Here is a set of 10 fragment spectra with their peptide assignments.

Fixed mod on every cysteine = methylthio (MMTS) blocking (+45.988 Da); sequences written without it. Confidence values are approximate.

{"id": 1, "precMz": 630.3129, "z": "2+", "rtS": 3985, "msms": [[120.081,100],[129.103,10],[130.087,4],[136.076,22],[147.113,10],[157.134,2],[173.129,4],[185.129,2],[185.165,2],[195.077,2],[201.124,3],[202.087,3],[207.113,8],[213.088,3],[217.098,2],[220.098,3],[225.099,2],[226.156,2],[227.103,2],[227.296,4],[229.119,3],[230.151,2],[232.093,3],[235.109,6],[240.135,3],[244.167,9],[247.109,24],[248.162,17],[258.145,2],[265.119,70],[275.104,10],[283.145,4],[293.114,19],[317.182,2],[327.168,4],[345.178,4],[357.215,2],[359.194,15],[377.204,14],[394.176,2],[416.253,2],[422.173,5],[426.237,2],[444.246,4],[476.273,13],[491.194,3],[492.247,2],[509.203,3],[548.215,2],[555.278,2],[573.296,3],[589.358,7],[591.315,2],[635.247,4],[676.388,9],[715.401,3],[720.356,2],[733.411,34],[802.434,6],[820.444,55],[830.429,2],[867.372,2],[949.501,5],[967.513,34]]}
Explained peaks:
147.11 → y1
248.16 → y2
377.20 → y3
476.27 → y4
589.36 → y5
676.39 → y6
733.41 → y7
820.44 → y8
967.51 → y9
293.11 → b2
129.10 → y1-H2O
130.09 → y1-NH3
230.15 → y2-H2O
359.19 → y3-H2O
715.40 → y7-H2O
802.43 → y8-H2O
949.50 → y9-H2O
275.10 → b2-H2O
422.17 → b3-H2O
509.20 → b4-H2O
265.12 → a2
173.13 → int. SL-CO
201.12 → int. SL
207.11 → int. FS-CO
217.10 → int. FS-H2O
229.12 → int. VE
232.09 → int. SGS
235.11 → int. FS
240.14 → int. GSL-H2O
258.15 → int. GSL
345.18 → int. SGSL
357.22 → int. GSLV
120.08 → imm. F
136.08 → imm. Y
Top hit: EYFSGSLVETK
Chance of being right: 0.99

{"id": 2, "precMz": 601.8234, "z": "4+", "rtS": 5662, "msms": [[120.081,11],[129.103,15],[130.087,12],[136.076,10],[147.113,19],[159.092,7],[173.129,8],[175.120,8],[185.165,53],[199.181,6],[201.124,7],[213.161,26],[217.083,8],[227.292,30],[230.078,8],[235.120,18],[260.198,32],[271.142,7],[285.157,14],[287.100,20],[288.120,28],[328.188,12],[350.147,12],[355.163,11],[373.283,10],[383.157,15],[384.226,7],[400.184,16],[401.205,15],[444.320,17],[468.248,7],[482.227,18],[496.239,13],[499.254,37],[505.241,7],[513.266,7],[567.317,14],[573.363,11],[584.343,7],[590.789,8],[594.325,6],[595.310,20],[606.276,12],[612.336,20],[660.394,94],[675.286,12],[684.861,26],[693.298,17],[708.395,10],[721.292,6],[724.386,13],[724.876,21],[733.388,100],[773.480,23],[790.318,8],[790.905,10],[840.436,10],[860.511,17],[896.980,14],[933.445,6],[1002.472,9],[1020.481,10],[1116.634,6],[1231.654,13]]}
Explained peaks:
147.11 → y1
260.20 → y2
373.28 → y3
444.32 → y4
573.36 → y5
660.39 → y6
773.48 → y7
860.51 → y8
1116.63 → y10
1231.65 → y11
684.86 → y12++
733.39 → y13++
790.91 → y14++
840.44 → y15++
896.98 → y16++
213.16 → b2
328.19 → b3
499.25 → b5
612.34 → b6
129.10 → y1-H2O
130.09 → y1-NH3
724.39 → y13-H2O++
724.88 → y13-NH3++
482.23 → b5-NH3
594.33 → b6-H2O
595.31 → b6-NH3
708.40 → b7-NH3
185.17 → a2
584.34 → a6
173.13 → int. SI-CO
201.12 → int. SI
217.08 → int. SE
230.08 → int. DN
235.12 → int. PH
285.16 → int. NGL
287.10 → int. DNG
288.12 → int. SEA
350.15 → int. DPH
400.18 → int. LDNG
401.21 → int. ISEA
693.30 → int. PHDQQS
Top hit: VLDNGLLVDPHDQQSISEALLK
Chance of being right: 0.99

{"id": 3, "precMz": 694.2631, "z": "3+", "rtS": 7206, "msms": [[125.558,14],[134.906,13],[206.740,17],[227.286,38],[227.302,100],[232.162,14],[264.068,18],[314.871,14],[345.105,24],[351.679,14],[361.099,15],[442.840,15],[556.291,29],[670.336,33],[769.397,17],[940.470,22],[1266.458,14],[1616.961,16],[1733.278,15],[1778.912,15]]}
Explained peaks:
556.29 → y4
670.34 → y5
769.40 → y6
940.47 → y8
345.11 → b3
361.10 → int. CPN
Top hit: DNDWTCPNCGNVNFSFR
Chance of being right: 0.90

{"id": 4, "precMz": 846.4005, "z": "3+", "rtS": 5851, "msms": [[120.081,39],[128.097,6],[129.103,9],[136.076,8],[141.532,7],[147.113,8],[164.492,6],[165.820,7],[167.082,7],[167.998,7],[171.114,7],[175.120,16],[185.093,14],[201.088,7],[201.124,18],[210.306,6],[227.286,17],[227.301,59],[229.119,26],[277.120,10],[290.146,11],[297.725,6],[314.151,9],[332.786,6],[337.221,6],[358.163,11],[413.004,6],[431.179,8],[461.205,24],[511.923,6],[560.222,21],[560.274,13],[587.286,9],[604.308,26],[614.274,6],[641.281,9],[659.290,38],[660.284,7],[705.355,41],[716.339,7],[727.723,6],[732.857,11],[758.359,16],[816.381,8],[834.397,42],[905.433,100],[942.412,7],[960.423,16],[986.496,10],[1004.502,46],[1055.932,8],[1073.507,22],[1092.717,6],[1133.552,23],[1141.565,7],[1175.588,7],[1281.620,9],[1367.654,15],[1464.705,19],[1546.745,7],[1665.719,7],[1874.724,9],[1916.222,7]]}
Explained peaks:
175.12 → y1
290.15 → y2
604.31 → y5
705.36 → y6
834.40 → y7
905.43 → y8
1004.50 → y9
1133.55 → y10
1367.65 → y12
1464.71 → y13
732.86 → y13++
229.12 → b2
358.16 → b3
560.22 → b5
659.29 → b6
758.36 → b7
960.42 → b9
1073.51 → b10
587.29 → y5-NH3
816.38 → y7-H2O
986.50 → y9-H2O
641.28 → b6-H2O
942.41 → b9-H2O
201.12 → a2
167.08 → int. PS-H2O
171.11 → int. VA
185.09 → int. PS
201.09 → int. AE
277.12 → int. FE
431.18 → int. ESDV
461.21 → int. PSFE
560.27 → int. PSFEV
120.08 → imm. F
Top hit: VEESDVVSDLPSFEVAETNTVDR
Chance of being right: 0.99

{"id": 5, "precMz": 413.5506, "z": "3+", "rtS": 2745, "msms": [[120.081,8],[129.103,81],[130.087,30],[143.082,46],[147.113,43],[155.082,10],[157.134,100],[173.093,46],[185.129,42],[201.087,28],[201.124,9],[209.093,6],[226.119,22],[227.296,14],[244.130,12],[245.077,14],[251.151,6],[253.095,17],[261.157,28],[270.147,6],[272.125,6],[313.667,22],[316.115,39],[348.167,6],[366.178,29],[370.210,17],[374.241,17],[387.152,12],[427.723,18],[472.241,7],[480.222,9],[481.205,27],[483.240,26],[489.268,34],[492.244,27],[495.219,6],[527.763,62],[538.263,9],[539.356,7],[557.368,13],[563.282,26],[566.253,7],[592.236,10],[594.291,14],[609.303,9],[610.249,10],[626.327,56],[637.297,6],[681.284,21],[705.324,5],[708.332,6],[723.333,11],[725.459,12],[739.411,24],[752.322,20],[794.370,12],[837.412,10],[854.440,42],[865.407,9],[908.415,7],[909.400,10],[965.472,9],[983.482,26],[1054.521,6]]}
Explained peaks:
147.11 → y1
261.16 → y2
374.24 → y3
489.27 → y4
626.33 → y5
313.67 → y5++
739.41 → y6
370.21 → y6++
854.44 → y7
427.72 → y7++
983.48 → y8
492.24 → y8++
1054.52 → y9
527.76 → y9++
563.28 → y10++
185.13 → b2
865.41 → b8
129.10 → y1-H2O
130.09 → y1-NH3
244.13 → y2-NH3
472.24 → y4-NH3
609.30 → y5-NH3
837.41 → y7-NH3
965.47 → y8-H2O
483.24 → y8-H2O++
538.26 → b10-NH3++
157.13 → a2
143.08 → int. AA
173.09 → int. AE-CO
201.09 → int. AE
245.08 → int. ED
251.15 → int. LH
253.10 → int. HD
272.13 → int. AAE
316.12 → int. AED
366.18 → int. DLH
387.15 → int. AAED
480.22 → int. HDIN
481.21 → int. DLHD
495.22 → int. EDLH
Top hit: LAAEDLHDINK
Chance of being right: 0.99

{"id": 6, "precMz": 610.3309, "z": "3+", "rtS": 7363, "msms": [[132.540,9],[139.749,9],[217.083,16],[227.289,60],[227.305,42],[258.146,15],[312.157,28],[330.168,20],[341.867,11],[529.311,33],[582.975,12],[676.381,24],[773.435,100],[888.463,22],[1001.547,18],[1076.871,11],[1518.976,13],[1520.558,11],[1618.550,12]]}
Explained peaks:
529.31 → y5
676.38 → y6
773.44 → y7
888.46 → y8
1001.55 → y9
217.08 → b2
330.17 → b3
312.16 → b3-H2O
258.15 → int. LSG
Top hit: DTILSGLQIDPFSGPLR
Chance of being right: 0.90

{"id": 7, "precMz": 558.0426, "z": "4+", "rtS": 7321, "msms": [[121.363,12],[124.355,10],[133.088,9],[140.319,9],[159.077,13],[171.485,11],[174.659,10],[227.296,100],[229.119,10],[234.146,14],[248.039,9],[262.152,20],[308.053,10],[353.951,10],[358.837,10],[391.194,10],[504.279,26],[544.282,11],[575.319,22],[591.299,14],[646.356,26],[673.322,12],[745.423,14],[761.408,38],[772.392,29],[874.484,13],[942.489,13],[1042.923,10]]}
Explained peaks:
262.15 → y2
391.19 → y3
504.28 → y4
575.32 → y5
646.36 → y6
745.42 → y7
544.28 → b5
673.32 → b6
772.39 → b7
942.49 → b9
Top hit: LPEGFEVVAQSAQGAVAALESR
Chance of being right: 0.90

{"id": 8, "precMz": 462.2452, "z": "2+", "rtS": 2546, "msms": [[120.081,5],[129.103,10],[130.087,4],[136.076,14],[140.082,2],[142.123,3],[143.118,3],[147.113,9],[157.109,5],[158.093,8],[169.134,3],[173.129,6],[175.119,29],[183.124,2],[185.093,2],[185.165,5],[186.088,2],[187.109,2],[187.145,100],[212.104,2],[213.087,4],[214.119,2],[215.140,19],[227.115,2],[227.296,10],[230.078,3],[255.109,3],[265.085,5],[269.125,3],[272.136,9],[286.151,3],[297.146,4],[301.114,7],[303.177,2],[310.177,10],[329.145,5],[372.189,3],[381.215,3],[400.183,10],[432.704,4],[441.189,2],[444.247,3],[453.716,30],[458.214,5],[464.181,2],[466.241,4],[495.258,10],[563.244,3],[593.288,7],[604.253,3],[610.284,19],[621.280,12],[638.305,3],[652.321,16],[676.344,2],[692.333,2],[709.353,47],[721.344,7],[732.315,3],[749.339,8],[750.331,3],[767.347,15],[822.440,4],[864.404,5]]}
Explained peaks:
147.11 → y1
310.18 → y2
381.22 → y3
495.26 → y4
610.28 → y5
709.35 → y6
822.44 → y7
215.14 → b2
129.10 → y1-H2O
130.09 → y1-NH3
692.33 → y6-NH3
187.15 → a2
158.09 → int. NA-CO
186.09 → int. NA
230.08 → int. DN
301.11 → int. DNA
329.15 → int. VDN
400.18 → int. VDNA
464.18 → int. DNAY
136.08 → imm. Y
Top hit: TLVDNAYK
Chance of being right: 0.99

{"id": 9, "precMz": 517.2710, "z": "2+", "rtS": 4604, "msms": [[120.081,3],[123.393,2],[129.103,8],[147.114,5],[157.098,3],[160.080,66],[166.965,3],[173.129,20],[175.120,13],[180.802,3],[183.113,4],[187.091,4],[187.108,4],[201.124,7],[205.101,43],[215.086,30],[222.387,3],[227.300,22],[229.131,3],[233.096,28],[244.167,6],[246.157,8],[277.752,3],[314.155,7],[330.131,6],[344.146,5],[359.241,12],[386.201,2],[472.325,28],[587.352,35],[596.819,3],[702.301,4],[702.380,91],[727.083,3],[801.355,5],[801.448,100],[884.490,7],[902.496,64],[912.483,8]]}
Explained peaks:
175.12 → y1
246.16 → y2
359.24 → y3
472.33 → y4
587.35 → y5
702.38 → y6
801.45 → y7
902.50 → y8
233.10 → b2
229.13 → y2-NH3
884.49 → y8-H2O
215.09 → b2-H2O
314.16 → b3-H2O
205.10 → a2
173.13 → int. TV-CO
183.11 → int. TV-H2O
201.12 → int. TV
330.13 → int. VDD
344.15 → int. DDL
Top hit: MTVDDLIAR
Chance of being right: 0.99

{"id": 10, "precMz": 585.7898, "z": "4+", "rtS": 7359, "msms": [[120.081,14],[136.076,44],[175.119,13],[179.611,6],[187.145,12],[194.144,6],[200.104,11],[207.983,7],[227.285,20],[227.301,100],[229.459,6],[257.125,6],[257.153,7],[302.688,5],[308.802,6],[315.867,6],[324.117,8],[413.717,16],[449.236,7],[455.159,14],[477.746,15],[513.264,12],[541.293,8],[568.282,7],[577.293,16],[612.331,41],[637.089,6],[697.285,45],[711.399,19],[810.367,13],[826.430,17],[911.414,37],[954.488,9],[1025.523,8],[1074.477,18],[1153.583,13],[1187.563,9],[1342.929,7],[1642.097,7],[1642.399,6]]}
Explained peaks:
175.12 → y1
324.12 → y2
455.16 → y3
697.29 → y5
810.37 → y6
911.41 → y7
1074.48 → y8
1187.56 → y9
541.29 → b5
612.33 → b6
711.40 → b7
826.43 → b8
413.72 → b8++
449.24 → b9++
954.49 → b10
477.75 → b10++
1025.52 → b11
513.26 → b11++
1153.58 → b12
577.29 → b12++
568.28 → b12-H2O++
200.10 → int. AQ
257.13 → int. GAQ
136.08 → imm. Y
Top hit: MGRPVAVDAGAQLYTILEMCR
Chance of being right: 0.99

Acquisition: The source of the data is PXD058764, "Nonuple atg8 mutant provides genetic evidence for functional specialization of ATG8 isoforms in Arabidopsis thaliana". The sample was obtained from Arabidopsis thaliana. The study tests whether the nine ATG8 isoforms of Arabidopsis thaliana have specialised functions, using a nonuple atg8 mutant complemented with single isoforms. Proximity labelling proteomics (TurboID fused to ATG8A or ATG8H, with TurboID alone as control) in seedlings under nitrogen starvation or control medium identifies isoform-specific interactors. The sample: strain: Col-0; material: seedlings, 7-day-old; extract: streptavidin pull-down of biotinylated proteins, on-bead trypsin digest. The proteins had been digested by trypsin. MS2 spectra: HCD, acquired on Orbitrap Exploris 480.